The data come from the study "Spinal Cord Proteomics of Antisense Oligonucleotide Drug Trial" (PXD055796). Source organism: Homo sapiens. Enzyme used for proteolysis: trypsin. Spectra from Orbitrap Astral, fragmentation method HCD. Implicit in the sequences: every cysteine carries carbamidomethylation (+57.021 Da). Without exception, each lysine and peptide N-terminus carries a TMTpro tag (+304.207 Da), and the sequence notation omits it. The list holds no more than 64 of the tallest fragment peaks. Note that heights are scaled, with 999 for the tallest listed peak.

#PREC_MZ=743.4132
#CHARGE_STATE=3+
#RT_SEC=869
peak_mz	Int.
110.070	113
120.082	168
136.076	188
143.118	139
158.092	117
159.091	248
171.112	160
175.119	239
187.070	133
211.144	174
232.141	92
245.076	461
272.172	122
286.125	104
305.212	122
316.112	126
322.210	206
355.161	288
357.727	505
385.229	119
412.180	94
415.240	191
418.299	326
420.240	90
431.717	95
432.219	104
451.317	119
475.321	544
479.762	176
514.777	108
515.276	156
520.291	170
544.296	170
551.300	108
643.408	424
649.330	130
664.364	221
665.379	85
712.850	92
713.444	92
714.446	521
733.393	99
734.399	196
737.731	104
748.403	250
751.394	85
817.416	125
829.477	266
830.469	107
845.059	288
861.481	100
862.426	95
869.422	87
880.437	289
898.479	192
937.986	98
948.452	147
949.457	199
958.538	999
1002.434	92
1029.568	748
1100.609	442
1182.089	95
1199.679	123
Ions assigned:
y8+ 958.538
b8+ 1029.568
b2+ 475.321
b5+ 714.446
internal DE 245.076
y10+ 1100.609
b4+ 643.408
b1+ 418.299
internal PAAD 355.161
b6+ 829.477
y6+ 748.403
y1+ 175.119
internal PL 211.144
y4+ 520.291
internal AV 171.112
internal AV-CO 143.118
internal AD 187.070
y5+ 649.330
internal ADE 316.112
whole tag 305.212
y1-NH3+ 158.092
precursor-NH3+++ 737.731
y7+ 861.481
Putative peptide: LGPAADEAVAAPLVETMLR (99%)
Modified residues: only the fixed ones; Molecular formula: C92[13C]7H167N23[15N]2O30S; Theoretical neutral mass: 2227.2207 Da; Error: -1.3 ppm; Intensity explained: 53%; Bond coverage: 13 of 18; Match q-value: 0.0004; Residues whose order the peaks leave open: P3-A4, E7-A8, T16-L18